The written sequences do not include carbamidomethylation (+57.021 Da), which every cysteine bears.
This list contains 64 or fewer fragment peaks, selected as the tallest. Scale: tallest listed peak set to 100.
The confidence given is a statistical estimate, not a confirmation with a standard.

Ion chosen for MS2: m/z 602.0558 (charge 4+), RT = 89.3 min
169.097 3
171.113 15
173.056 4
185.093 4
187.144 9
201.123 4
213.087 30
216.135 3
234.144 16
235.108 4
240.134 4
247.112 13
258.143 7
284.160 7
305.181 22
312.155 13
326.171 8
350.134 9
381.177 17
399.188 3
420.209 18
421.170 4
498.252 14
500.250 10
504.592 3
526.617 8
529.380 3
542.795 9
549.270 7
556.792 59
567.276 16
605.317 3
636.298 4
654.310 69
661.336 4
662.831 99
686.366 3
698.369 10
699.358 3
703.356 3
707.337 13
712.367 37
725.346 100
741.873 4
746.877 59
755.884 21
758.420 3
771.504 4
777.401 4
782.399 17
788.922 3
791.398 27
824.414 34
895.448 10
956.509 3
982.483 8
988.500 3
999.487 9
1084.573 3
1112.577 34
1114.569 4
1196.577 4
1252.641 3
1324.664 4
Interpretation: KEEMRPEVLPDVSAVASFDASK 0.99
Molecular formula: C104H169N27O36S
Theoretical neutral mass: 2404.1944 Da
Mass error: -0.1 ppm
Intensity explained: 85%
Cleavages seen: 14 of 21
Order not fixed by the main ion series: K1-E2, E3-V8, S21-K22
Annotated peaks:
m/z 171.113: int(AV)
m/z 185.093: b3-H2O²⁺
m/z 213.087: int(PD)
m/z 216.135: y2-H2O
m/z 234.144: y2
m/z 235.108: int(SF)
m/z 240.134: b2-H2O
m/z 258.143: b2
m/z 305.181: y3
m/z 312.155: int(PDV)
m/z 326.171: int(PEV)
m/z 350.134: int(SFD)
m/z 399.188: int(PDVS)
m/z 420.209: y4
m/z 421.170: int(ASFD)
m/z 500.250: b8²⁺
m/z 549.270: y5-H2O
m/z 556.792: b9²⁺
m/z 567.276: y5
m/z 605.317: b10²⁺
m/z 636.298: y6-H2O
m/z 654.310: y6
m/z 662.831: b11²⁺
m/z 703.356: b12-H2O²⁺
m/z 707.337: y7-H2O
m/z 712.367: b12²⁺
m/z 725.346: y7
m/z 746.877: b13-H2O²⁺
m/z 755.884: b13²⁺
m/z 782.399: b14-H2O²⁺
m/z 791.398: b14²⁺
m/z 824.414: y8
m/z 895.448: y9
m/z 982.483: y10
m/z 999.487: b8
m/z 1084.573: a9
m/z 1112.577: b9
m/z 1196.577: y12
m/z 1324.664: b11

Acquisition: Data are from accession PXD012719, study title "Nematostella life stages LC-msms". Sampled organism(s): Nematostella vectensis. The proteins had been digested by trypsin. Spectra were recorded on Q Exactive using HCD fragmentation.